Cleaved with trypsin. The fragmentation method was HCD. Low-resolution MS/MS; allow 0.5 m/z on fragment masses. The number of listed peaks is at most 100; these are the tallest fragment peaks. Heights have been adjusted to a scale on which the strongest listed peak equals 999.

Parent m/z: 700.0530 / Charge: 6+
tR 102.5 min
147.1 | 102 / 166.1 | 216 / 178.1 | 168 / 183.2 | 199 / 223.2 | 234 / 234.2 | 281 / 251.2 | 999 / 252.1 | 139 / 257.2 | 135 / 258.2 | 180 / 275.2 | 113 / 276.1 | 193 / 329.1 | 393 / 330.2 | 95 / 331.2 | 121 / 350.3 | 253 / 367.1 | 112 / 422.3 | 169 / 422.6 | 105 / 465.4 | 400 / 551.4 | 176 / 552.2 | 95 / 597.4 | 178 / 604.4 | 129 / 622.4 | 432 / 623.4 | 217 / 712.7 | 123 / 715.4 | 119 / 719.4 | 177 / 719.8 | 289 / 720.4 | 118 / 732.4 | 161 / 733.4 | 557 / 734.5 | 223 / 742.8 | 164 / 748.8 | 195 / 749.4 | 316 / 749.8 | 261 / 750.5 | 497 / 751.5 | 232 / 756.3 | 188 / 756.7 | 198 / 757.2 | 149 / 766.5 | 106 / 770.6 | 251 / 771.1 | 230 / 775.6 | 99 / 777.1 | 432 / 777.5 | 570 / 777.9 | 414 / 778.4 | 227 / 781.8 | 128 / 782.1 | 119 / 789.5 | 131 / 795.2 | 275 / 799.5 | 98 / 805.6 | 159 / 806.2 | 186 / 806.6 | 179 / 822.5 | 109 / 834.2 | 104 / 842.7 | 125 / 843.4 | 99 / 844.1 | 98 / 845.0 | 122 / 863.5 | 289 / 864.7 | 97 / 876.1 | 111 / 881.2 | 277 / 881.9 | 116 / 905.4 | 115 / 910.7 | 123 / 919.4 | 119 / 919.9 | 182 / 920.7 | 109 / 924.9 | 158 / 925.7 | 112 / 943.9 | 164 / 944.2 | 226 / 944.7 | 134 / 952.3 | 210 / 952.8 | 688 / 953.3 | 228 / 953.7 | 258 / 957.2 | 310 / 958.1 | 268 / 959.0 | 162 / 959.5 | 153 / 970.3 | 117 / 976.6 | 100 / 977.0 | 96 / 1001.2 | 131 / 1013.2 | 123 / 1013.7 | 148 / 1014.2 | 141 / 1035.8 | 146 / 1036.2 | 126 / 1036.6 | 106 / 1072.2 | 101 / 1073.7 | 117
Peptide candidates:
#1 LHVDPENFKLLGNVLVVVLARHHGSEFTPLLQAEFQK: firm, 99%
Modified residues: none | Calculated monoisotopic mass: 4194.2742 Da | Error: +0.0 ppm | Backbone bonds with an ion: 13 of 36 | Measured neutral mass: 4194.274 Da | Residues whose order the peaks leave open: L1-H2, P5-N7, F8-T28
Identified fragments: 147.1 [y1], 223.2 [a2], 251.2 [b2], 275.2 [y2], 350.3 [b3], 422.3 [y3], 465.4 [b4], 551.4 [y4], 604.4 [y5-H2O], 622.4 [y5], 623.4 [y5 M+1], 733.4 [y6-NH3], 734.5 [y6-NH3 M+1], 750.5 [y6], 751.5 [y6 M+1], 777.5 [a7], 805.6 [b7], 863.5 [y7], 864.7 [y7 M+1], 976.6 [y8], 1073.7 [y9]